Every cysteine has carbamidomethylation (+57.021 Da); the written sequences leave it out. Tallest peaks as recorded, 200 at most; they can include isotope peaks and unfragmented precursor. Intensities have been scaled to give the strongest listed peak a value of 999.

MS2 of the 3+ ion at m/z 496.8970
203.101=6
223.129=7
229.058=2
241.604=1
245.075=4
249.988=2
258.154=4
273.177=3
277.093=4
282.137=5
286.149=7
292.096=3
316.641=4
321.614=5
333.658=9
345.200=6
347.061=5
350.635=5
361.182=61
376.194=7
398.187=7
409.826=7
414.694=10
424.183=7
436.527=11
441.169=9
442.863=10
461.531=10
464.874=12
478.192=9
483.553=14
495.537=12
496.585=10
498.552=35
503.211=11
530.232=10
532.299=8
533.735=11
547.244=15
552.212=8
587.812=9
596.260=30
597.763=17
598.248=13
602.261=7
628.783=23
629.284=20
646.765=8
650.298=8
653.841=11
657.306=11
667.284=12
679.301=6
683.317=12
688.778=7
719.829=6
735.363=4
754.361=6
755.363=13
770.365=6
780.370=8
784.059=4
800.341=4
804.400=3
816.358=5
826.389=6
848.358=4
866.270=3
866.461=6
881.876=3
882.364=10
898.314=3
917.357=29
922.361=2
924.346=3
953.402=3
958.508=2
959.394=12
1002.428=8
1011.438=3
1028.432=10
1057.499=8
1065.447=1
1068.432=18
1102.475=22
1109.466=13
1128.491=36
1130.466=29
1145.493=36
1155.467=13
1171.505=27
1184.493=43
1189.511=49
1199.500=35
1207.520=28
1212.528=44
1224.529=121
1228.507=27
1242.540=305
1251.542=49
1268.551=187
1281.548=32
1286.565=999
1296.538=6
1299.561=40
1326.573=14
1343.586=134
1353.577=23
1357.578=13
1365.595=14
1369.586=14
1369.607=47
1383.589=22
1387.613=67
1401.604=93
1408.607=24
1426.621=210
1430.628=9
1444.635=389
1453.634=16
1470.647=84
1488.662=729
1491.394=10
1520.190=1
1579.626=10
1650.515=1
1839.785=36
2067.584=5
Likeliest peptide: unassigned

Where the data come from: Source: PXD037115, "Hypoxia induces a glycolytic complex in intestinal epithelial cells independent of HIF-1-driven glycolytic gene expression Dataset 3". The sample analysed here came from Homo sapiens. Experimental condition: strain: Caco-2; material: cells. The protease here was trypsin. Instrument of acquisition: Q Exactive. Fragment peaks have been charge-reduced to 1+ wherever their charge could be determined.